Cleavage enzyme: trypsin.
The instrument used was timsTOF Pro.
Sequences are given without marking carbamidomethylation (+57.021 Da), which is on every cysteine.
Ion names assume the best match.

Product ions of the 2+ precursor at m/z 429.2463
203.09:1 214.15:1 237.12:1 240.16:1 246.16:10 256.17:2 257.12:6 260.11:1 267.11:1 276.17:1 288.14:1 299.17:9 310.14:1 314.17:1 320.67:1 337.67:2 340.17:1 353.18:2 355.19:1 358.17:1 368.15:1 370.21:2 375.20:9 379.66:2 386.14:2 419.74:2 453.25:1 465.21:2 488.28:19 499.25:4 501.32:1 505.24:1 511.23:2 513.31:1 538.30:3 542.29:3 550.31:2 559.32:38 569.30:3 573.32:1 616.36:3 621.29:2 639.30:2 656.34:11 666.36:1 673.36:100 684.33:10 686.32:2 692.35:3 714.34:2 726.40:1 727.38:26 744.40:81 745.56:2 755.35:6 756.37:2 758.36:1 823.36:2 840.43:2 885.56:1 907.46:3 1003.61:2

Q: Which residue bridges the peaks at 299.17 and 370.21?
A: They sit 71.04 apart, and that matches alanine (A) (residue mass 71.04).

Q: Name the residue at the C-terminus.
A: Arginine (R)

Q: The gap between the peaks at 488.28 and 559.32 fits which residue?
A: Gap 71.04: alanine (A), residue mass 71.04.

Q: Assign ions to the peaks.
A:
ion	m/z
y2 +AR	246.16
y3 +E	375.20
y4 +L	488.28
y5 +A	559.32
y6 +N	673.36
y7 +A	744.40
b3 +IAN	299.17
b4 +A	370.21
y3-NH3	358.17
y5-NH3	542.29
y6-NH3	656.34
y7-NH3	727.38
internal ALE	314.17

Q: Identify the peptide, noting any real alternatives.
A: IANALEAR, 0.99

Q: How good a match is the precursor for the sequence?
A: Compared with the calculated m/z (429.2456), the error amounts to +1.6 ppm.